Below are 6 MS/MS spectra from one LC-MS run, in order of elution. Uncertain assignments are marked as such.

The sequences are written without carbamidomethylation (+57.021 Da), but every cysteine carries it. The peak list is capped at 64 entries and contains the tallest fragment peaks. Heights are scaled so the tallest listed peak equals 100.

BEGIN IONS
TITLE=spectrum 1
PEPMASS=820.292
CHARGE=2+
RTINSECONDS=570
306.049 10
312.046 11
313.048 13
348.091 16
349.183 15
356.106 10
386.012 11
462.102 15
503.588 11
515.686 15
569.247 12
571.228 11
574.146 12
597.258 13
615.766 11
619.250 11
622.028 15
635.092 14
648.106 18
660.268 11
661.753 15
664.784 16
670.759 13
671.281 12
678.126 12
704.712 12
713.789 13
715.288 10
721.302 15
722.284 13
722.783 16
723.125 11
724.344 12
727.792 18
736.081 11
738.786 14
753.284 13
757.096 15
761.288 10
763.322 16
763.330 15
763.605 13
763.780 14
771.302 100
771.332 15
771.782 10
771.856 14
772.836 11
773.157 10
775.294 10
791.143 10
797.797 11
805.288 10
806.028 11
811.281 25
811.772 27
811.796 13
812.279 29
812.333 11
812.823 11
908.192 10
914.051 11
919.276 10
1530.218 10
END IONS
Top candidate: DS[+79.9663]DRYSDNEEDSK
Probability: 20%
Other possibilities: DSDRYS[+79.9663]DNEEDSK (confidence 15%); other (confidence 65%)
Positional isomers that this scan does not fully resolve.
Explained peaks under the best match:
771.302 p-H3PO4++
812.279 p-NH3++ 13C
811.772 p-NH3++
811.281 p-H2O++
721.302 y6+
670.759 y11-NH3++
713.789 y12-H3PO4++
619.250 b5-H3PO4+
919.276 b7+

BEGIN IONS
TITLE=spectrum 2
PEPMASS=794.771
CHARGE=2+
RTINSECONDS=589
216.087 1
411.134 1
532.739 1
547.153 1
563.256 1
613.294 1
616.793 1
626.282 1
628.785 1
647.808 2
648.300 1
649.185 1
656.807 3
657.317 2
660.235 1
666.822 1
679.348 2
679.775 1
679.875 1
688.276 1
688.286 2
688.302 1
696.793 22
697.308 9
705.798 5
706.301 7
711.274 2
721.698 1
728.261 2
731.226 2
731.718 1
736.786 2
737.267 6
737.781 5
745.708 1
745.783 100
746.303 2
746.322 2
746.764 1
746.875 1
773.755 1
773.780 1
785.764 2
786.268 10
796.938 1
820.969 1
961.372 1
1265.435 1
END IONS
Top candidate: S[+79.9663]RS[+79.9663]HS[+79.9663]DNDRFK
Probability: 30%
Other possibilities: other (confidence 70%)
Explained peaks:
745.783 p-H3PO4++
786.268 p-NH3++
785.764 p-H2O++
711.274 y10++
679.348 y5+
961.372 y7+
1265.435 y9+

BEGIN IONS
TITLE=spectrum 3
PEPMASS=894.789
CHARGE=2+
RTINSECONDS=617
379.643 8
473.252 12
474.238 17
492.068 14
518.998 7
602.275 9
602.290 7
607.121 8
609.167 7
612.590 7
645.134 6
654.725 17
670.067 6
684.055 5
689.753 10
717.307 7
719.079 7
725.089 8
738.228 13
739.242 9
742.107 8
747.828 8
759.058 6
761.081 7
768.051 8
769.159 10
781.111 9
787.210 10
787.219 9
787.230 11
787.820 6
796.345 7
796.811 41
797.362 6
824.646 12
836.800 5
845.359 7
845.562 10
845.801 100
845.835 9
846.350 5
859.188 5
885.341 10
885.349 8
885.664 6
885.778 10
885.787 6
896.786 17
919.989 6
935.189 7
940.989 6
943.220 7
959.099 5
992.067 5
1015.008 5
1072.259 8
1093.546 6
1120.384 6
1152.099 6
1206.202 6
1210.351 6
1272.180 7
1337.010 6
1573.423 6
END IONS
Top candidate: SKPS[+79.9663]S[+79.9663]S[+79.9663]EEDEGPGDK
Probability: 40%
Other possibilities: other (confidence 60%)
Explained peaks:
845.801 p-H3PO4++
738.228 y13-H3PO4++
885.778 p-H2O++
787.219 y13++
602.275 y6+
1072.259 b8+
943.220 b7+
717.307 y7+
1573.423 y13+
846.350 y8+

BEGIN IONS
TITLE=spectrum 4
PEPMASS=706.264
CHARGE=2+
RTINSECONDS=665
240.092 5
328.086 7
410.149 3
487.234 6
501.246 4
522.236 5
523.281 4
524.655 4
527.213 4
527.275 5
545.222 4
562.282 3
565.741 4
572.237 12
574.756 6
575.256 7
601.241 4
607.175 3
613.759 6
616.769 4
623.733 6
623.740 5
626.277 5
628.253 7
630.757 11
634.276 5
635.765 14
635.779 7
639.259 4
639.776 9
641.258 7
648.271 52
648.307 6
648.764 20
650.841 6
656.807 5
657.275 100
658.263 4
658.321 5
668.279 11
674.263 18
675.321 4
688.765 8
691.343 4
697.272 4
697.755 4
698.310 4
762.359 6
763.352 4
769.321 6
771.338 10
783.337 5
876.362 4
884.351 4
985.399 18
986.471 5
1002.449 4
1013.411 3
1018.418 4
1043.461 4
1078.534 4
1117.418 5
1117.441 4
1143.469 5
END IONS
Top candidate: ST[+79.9663]SATDTHHVEM[+15.9949]
Probability: 50%
Other possibilities: S[+79.9663]TSATDTHHVEM[+15.9949] (confidence 45%)
Positional isomers that this scan does not fully resolve.
Protein: Branched-chain alpha-ketoacid dehydrogenase kinase (BCKDK, O14874)
Explained peaks under the best match:
657.275 p-H3PO4++
674.263 p-CH4SO++
985.399 y8+
572.237 y10++
668.279 y5+
328.086 a3+
769.321 y6+
613.759 y11-H3PO4++
623.740 b11++
1143.469 y10+
697.755 p-NH3++
545.222 b6-H3PO4+
884.351 y7+

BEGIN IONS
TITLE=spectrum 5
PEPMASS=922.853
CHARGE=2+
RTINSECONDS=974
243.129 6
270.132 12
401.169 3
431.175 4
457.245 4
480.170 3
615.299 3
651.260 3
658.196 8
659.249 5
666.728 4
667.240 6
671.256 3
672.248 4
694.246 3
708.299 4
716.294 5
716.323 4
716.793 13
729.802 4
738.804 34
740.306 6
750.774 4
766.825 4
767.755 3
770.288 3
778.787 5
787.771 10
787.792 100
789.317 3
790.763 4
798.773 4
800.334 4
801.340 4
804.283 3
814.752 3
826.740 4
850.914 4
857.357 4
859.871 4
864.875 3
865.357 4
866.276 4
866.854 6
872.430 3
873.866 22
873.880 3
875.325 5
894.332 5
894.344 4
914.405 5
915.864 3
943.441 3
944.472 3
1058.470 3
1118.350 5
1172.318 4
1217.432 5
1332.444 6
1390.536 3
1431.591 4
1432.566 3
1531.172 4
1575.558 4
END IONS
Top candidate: KVEEEQEADEEDVS[+79.9663]E
Probability: 95%
Other possibilities: none
Chemical formula: C70H110N17O39P | Protein: Thioredoxin-related transmembrane protein 1 (TMX1, Q9H3N1) | Stretches of unproven order: K1-E5, Q6-A8, E11-D12, V13-E15
Explained peaks:
873.866 p-H3PO4++
658.196 y5+
875.325 y8-H3PO4+
716.294 b12++
1431.591 b12+
431.175 y4-H3PO4+
800.334 b14-H3PO4++
1058.470 b9+
943.441 b8+
615.299 b5+
804.283 y7-H3PO4+
1390.536 y12-H3PO4+

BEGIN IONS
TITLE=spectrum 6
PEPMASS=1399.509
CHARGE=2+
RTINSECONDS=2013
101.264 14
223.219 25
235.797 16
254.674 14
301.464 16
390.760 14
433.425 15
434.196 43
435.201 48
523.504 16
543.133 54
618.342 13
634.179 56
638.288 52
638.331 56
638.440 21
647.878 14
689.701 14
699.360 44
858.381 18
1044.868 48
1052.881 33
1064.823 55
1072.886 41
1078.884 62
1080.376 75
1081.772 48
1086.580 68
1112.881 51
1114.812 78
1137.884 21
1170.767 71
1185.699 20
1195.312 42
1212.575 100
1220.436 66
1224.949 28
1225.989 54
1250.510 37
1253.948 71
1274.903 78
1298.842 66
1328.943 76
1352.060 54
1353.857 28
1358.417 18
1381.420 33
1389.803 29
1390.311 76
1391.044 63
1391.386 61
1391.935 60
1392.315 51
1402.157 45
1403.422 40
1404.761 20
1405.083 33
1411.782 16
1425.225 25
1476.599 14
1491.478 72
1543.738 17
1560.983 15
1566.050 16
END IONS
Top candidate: GAYGGGYGGYDDY[+79.9663]NGYNDGYGFGSDR at M+1
Probability: 35%
Other possibilities: GAYGGGYGGY[+79.9663]DDYNGYNDGYGFGSDR at M+1 (confidence 10%); GAYGGGY[+79.9663]GGYDDYNGYNDGYGFGSDR at M+1 (confidence 5%); other (confidence 50%)
Positional isomers that this scan does not fully resolve.
Explained peaks under the best match:
638.288 y6+
434.196 y4+
1250.510 y11+
1224.949 y22++
1358.417 b13-H2O+
858.381 y8+

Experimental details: Origin (species): Homo sapiens. For digestion, trypsin was used.